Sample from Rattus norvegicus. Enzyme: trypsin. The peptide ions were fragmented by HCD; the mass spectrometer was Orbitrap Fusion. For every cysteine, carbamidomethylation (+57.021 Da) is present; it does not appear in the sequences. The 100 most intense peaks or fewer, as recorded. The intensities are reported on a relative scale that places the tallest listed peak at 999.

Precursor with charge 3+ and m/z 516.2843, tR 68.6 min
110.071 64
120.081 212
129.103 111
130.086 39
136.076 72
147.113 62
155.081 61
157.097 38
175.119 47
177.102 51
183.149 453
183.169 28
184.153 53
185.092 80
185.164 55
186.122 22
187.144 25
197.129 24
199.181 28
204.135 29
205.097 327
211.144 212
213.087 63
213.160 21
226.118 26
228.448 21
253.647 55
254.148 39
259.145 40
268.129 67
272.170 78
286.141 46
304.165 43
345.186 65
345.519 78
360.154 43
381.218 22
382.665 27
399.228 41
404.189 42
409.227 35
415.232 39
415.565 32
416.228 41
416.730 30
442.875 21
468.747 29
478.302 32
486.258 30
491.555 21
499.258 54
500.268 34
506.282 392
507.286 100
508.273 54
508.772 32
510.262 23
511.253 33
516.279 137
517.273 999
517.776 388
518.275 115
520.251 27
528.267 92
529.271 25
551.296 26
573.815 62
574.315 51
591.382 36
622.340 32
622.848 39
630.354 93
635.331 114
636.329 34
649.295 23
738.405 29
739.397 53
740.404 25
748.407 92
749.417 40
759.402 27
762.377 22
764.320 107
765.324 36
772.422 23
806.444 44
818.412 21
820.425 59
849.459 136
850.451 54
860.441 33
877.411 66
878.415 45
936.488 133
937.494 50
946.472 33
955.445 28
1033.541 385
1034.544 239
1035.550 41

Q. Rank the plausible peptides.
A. FGVPLPSTLEPHPR (confident, 99%)

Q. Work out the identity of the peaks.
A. [(175.119, "y1"), (272.170, "y2"), (409.227, "y3"), (506.282, "y4"), (253.647, "y4++"), (635.331, "y5"), (748.407, "y6"), (849.459, "y7"), (936.488, "y8"), (468.747, "y8++"), (1033.541, "y9"), (573.815, "y10++"), (622.340, "y11++"), (415.232, "y11+++"), (205.097, "b2"), (304.165, "b3"), (416.228, "y7-H2O++"), (508.273, "y9-H2O++"), (177.102, "a2"), (516.279, "prec+++"), (129.103, "internal GV-CO"), (157.097, "internal GV"), (183.149, "internal PL-CO"), (185.092, "internal PS"), (197.129, "internal VP"), (211.144, "internal PL"), (254.148, "internal GVP"), (268.129, "internal PST-H2O"), (286.141, "internal PST"), (528.267, "internal PSTLE"), (110.071, "imm H"), (120.081, "imm F"), (184.153, "internal PL-CO M+1"), (415.565, "y11+++ M+1"), (416.730, "y7-H2O++ M+1"), (507.286, "y4 M+1"), (508.772, "y9-H2O++ M+1"), (529.271, "internal PSTLE M+1"), (574.315, "y10++ M+1"), (636.329, "y5 M+1"), (749.417, "y6 M+1"), (937.494, "y8 M+1"), (1034.544, "y9 M+1"), (1035.550, "y9 M+2")]